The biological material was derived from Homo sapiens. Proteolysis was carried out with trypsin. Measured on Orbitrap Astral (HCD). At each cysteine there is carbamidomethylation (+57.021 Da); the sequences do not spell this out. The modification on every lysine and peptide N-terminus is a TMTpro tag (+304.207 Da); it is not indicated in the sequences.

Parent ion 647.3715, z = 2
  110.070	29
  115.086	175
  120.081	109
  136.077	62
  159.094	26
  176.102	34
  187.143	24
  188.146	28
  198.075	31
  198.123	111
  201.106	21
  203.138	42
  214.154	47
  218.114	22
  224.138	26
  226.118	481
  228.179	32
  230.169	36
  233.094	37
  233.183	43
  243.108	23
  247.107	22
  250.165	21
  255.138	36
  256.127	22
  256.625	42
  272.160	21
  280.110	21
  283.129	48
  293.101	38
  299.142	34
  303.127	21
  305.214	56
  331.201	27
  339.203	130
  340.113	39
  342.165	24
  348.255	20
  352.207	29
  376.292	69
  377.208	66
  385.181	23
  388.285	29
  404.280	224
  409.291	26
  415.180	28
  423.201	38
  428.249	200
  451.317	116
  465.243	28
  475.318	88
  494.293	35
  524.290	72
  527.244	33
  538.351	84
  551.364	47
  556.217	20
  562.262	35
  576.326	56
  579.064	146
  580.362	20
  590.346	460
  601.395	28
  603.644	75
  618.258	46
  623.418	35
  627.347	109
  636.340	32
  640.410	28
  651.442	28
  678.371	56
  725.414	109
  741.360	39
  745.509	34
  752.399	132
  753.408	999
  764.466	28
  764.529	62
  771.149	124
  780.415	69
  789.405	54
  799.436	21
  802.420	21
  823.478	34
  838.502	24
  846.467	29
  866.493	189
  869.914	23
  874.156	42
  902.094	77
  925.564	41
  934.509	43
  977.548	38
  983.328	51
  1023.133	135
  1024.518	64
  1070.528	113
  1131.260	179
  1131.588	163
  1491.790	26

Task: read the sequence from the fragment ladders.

The precursor at m/z 647.3715 with charge 2+ has a neutral mass of 1292.728 Da.

y series, read from the C-terminus, starting from water plus a proton (19.018):
y2 203.138: +184.120 = possibly A + L/I (order not shown)
y3 331.201: +128.063 = Q
y4 428.249: +97.048 = P
End of the y ladder to MH+: 865.49 = residues left unassigned

b ladder, starting at 1.007 for a proton, read from the N-terminus:
b1 404.280: +403.273 = V with the terminal +304.21
b2 475.318: +71.038 = A
b3 590.346: +115.028 = D
b4 753.408: +163.062 = Y
b5 866.493: +113.085 = L/I

Partial sequence: VADYLPQ[184.120]. L is written for L/I.

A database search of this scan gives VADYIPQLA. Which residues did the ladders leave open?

LA accounts for the 184.120 gap (calc. 184.121).
Total: 1292.730 Da calculated, 1292.728 Da from the precursor.

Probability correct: 0.99
Annotated peaks: b4 at 753.408 | b3 at 590.346 | b1 at 404.280 | y4 at 428.249 | b5 at 866.493 | internal IPQ at 339.203 | a4 at 725.414 | b2 at 475.318 | a1 at 376.292 | imm Y at 136.077 | cleaved tag at 305.214 | y2 at 203.138 | y3 at 331.201 | a5 at 838.502